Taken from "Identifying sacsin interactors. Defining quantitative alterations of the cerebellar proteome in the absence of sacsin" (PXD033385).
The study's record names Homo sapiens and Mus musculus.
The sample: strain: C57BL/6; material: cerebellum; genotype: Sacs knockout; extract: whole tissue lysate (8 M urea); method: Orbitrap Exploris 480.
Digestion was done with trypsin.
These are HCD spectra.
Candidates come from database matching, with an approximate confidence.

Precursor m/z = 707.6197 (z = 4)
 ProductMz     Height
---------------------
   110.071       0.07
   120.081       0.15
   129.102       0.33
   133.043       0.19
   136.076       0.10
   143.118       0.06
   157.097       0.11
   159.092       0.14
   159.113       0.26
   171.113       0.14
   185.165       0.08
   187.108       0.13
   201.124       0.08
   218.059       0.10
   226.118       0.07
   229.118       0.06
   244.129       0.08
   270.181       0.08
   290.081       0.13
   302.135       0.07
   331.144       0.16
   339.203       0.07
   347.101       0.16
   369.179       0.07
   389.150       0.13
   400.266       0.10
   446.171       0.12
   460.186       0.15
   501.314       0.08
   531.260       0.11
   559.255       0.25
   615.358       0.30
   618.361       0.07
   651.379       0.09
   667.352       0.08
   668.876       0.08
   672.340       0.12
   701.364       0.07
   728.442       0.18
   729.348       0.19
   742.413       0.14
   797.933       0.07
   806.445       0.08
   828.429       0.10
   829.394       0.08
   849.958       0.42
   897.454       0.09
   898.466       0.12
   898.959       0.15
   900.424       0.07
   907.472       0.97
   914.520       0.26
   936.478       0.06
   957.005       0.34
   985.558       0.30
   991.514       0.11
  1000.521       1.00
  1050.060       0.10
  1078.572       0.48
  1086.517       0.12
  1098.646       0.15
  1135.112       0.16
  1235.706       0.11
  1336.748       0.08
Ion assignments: {"y3": 400.266, "y4": 501.314, "y5": 615.358, "y6": 728.442, "y7": 914.520, "y8": 985.558, "y9": 1098.646, "y10": 1235.706, "y11": 1336.748, "y11++": 668.876, "y12++": 742.413, "y13++": 806.445, "y14++": 849.958, "y15++": 907.472, "y16++": 957.005, "y17++": 1000.521, "y17+++": 667.352, "y18++": 1050.060, "y19++": 1078.572, "y20++": 1135.112, "b2": 171.113, "b3": 331.144, "b4": 460.186, "b5": 559.255, "b6": 672.340, "b8": 828.429, "y1-H2O": 129.102, "y13-NH3++": 797.933, "y15-H2O++": 898.466, "y15-NH3++": 898.959, "y17-H2O++": 991.514, "b9-H2O": 897.454, "a2": 143.118, "a5": 531.260, "GV internal": 157.097, "VS-CO internal": 159.113, "VS internal": 187.108, "EV-CO internal": 201.124, "GC(+57.02) internal": 218.059, "GVS-H2O internal": 226.118, "EV internal": 229.118, "GVS internal": 244.129, "VLG internal": 270.181, "C(+57.02)E internal": 290.081, "SVD internal": 302.135, "GC(+57.02)E internal": 347.101, "C(+57.02)EV internal": 389.150, "GC(+57.02)EV internal": 446.171, "Imm-H": 110.071, "Imm-F": 120.081, "Imm-C(cam)": 133.043, "Imm-W": 159.092}
Peptide candidates: {"LGC(+57.02)EVLGVSVDSQFTHLAWINTPRK": "near certain"}
Mods: carbamidomethylation on C3
Calculated mass: 2826.4487 Da
Precursor error: +0.4 ppm
Measured neutral mass: 2826.450 Da
Order taken from the database: L1-G2, P23-K25